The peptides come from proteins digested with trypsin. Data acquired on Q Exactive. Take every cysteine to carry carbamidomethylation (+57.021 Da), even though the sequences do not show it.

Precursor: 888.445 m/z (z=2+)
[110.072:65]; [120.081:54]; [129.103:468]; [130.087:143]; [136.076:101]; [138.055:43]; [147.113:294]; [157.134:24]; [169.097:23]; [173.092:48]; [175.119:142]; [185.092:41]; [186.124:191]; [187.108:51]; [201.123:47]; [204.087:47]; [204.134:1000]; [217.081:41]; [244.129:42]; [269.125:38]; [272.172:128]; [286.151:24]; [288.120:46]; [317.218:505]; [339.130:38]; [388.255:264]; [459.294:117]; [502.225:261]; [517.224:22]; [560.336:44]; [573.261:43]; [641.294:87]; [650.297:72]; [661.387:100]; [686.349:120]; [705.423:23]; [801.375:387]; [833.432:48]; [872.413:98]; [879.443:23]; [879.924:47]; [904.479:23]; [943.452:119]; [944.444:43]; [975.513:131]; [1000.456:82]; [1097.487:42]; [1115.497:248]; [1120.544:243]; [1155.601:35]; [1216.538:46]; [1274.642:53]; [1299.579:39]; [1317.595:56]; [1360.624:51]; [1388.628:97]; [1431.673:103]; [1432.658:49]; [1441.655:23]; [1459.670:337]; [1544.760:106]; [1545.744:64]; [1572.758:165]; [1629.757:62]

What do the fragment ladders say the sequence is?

The precursor m/z of 888.445 at charge 2+ translates to a neutral mass of 1774.875 Da.

Start at 19.018 (water plus a proton) and follow the y series from the C-terminus:
y1 147.113: +128.095 = K
y2 204.134: +57.021 = G
y3 317.218: +113.084 = L/I
y4 388.255: +71.037 = A
y5 459.294: +71.039 = A
y6 560.336: +101.042 = T
y7 661.387: +101.051 = T
y9 833.432: +172.045 = tentatively D + G, order unknown
y10 904.479: +71.047 = A
y11 975.513: +71.034 = A
y 1274.642: +299.129 = an unassigned stretch
Last y -> MH+ (whole peptide): 501.24 = an unassigned stretch

From a start of one proton (1.007), the b ions read from the N-terminal end:
b2 286.151: +285.144 = tentatively E + R, or V + W, order unknown
b4 502.225: +216.074 = tentatively D + T, or E + S, order unknown
b5 573.261: +71.036 = A
b6 686.349: +113.088 = L/I
b7 801.375: +115.026 = D
b8 872.413: +71.038 = A
b9 943.452: +71.039 = A
b10 1000.456: +57.004 = G
b11 1115.497: +115.041 = a gap consistent with D
b12 1216.538: +101.041 = T
b13 1317.595: +101.057 = T
b14 1388.628: +71.033 = A
b15 1459.670: +71.042 = A
b16 1572.758: +113.088 = L/I
Step from the final b ion to the whole peptide (MH+ - H2O): 185.11 = tentatively G + K, order unknown

What the steps support is {285.144}{216.074}ALDAAG{115.041}TTAALGK; they leave the rest open. L = Leu or Ile.

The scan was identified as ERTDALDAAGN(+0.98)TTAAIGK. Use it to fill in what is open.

285.144 = ER (calculated 285.144)
216.074 = TD (calculated 216.075)
115.041 = N(+0.98) (calculated 115.027)
Peptide mass: 1774.870 Da (calculated).

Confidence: 98%
Peak labels: [(147.113, "y(1)"), (204.134, "y(2)"), (317.218, "y(3)"), (388.255, "y(4)"), (459.294, "y(5)"), (560.336, "y(6)"), (661.387, "y(7)"), (833.432, "y(9)"), (904.479, "y(10)"), (975.513, "y(11)"), (1274.642, "y(14)"), (286.151, "b(2)"), (502.225, "b(4)"), (573.261, "b(5)"), (686.349, "b(6)"), (801.375, "b(7)"), (872.413, "b(8)"), (943.452, "b(9)"), (1000.456, "b(10)"), (1115.497, "b(11)"), (1216.538, "b(12)"), (1317.595, "b(13)"), (1388.628, "b(14)"), (1459.670, "b(15)"), (1572.758, "b(16)"), (1629.757, "b(17)"), (129.103, "y(1)-18"), (130.087, "y(1)-17"), (186.124, "y(2)-18"), (187.108, "y(2)-17"), (269.125, "b(2)-17"), (1097.487, "b(11)-18"), (1299.579, "b(13)-18"), (650.297, "b(13)-18(2+)"), (1441.655, "b(15)-18"), (1431.673, "a(15)"), (1544.760, "a(16)"), (879.443, "precursor-18(2+)"), (879.924, "precursor-17(2+)"), (173.092, "internal TA"), (217.081, "internal TD"), (244.129, "internal TAA"), (288.120, "internal TDA")]